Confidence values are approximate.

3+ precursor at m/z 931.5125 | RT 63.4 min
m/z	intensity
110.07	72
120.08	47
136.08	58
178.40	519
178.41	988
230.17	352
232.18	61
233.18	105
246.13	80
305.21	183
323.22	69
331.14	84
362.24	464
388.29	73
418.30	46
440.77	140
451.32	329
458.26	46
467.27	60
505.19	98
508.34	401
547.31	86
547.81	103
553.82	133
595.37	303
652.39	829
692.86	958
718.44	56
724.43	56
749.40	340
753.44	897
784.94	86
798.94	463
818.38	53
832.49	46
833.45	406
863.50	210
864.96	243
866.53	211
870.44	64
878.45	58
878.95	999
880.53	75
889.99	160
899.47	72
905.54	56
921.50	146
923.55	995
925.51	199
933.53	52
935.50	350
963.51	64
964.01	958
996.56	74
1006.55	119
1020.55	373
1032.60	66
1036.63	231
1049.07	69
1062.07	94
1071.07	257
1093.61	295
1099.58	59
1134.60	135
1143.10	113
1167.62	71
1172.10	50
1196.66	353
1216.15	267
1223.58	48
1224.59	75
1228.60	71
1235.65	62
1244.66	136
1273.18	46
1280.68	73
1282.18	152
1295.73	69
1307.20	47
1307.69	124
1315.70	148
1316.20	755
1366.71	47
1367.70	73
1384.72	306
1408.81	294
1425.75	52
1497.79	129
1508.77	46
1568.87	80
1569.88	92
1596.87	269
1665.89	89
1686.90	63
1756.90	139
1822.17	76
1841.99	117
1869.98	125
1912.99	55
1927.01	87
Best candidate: [TMTpro]-GPPPARPEYDLVC[Carbamidomethyl]IGLTGSGK[TMTpro] - confident
Mods: a TMTpro tag on the N-terminus, carbamidomethylation on C13 and a TMTpro tag on K21 | Bond coverage: 16 of 20 | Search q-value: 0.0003 | Precursor neutral mass: 2791.516 Da
Assigned peaks:
mz,ion
451.32,y1
508.34,y2
595.37,y3
652.39,y4
753.44,y5
866.53,y6
923.55,y7
1036.63,y8
1196.66,y9
1295.73,y10
1408.81,y11
1686.90,y13
1912.99,y15
1167.62,y19^2+
1216.15,y20^2+
362.24,b1
724.43,b5
880.53,b6
440.77,b6^2+
553.82,b8^2+
1384.72,b10
692.86,b10^2+
1497.79,b11
749.40,b11^2+
1596.87,b12
798.94,b12^2+
1756.90,b13
878.95,b13^2+
1869.98,b14
935.50,b14^2+
1927.01,b15
964.01,b15^2+
1020.55,b16^2+
1071.07,b17^2+
1099.58,b18^2+
1143.10,b19^2+
905.54,y7-18
899.47,y14-18^2+
863.50,b6-17
1366.71,b10-18
870.44,b13-17^2+
1062.07,b17-18^2+
1134.60,b19-17^2+
1568.87,a12
1841.99,a14
925.51,parent-18^3+
331.14,int. C[Carbamidomethyl]IG
505.19,int. PEYD
136.08,immonium Y
305.21,tag ion
1367.70,b10-18 M+1
1569.88,a12 M+1

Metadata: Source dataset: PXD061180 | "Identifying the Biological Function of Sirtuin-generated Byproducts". Taxonomy: Homo sapiens. Recorded for this sample: strain: HCT116; material: cell lysate; extract: soluble fraction after 48-58 °C heat gradient; multiplexed treatments: water control, O-acetyl-ADP-ribose, ADP-ribose, nicotinamide, NAD, AMP (1 mM each). Enzyme: trypsin. Measured on Orbitrap Fusion Lumos (HCD).